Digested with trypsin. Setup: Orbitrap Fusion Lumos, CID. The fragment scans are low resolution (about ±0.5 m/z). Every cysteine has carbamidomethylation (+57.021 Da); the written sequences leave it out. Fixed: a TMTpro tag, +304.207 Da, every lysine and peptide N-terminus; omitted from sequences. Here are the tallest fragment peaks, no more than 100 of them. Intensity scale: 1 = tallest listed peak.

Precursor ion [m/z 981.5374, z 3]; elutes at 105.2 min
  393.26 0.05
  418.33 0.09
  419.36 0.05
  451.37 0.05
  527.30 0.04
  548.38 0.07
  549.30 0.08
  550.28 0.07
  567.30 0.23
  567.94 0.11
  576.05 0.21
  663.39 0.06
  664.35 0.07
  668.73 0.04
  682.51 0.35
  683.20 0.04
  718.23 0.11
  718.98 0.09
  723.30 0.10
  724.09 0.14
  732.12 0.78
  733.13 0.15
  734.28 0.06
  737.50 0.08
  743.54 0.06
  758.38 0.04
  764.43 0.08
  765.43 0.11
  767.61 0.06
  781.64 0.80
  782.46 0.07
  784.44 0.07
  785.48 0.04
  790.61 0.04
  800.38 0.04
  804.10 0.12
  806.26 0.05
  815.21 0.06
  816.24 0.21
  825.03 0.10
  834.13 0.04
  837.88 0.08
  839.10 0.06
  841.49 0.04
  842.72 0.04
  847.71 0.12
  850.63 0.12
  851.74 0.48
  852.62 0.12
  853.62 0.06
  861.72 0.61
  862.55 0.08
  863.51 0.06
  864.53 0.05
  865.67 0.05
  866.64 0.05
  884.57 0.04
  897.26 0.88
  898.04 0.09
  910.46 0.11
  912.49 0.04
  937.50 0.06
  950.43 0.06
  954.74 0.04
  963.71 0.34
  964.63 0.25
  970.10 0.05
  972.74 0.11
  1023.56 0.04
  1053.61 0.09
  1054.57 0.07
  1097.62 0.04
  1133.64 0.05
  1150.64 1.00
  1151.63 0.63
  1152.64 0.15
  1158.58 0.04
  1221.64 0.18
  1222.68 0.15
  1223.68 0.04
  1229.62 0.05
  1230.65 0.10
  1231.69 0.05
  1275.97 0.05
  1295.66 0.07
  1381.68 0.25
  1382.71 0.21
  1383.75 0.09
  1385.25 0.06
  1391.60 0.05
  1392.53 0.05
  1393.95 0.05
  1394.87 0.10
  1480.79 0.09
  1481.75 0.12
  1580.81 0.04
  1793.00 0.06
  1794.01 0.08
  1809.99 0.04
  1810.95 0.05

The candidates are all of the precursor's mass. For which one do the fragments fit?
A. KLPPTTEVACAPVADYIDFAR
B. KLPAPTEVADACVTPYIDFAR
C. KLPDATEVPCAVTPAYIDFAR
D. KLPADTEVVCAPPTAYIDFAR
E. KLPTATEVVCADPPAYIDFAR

D

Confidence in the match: 0.99
Marked peaks: {"393.26": "y3 +FAR", "784.44": "y6 +YID", "1053.61": "y9 +PTA", "527.30": "y9++", "1150.64": "y10 +P", "576.05": "y10++", "1221.64": "y11 +A", "1381.68": "y12 +C", "1480.79": "y13 +V", "790.61": "y14++ +V", "1809.99": "y16 +TE", "737.50": "b1 +K", "850.63": "b2 +L", "732.12": "b8++", "781.64": "b9++ +V", "861.72": "b10++ +C", "1793.00": "b11 +A", "897.26": "b11++", "1275.97": "b18++", "682.51": "b7++ or y12-H2O++", "785.48": "y6 13C", "1054.57": "y9 13C", "1151.63": "y10 13C", "1222.68": "y11 13C", "1382.71": "y12 13C", "1794.01": "b11 13C", "1810.95": "y16 13C"}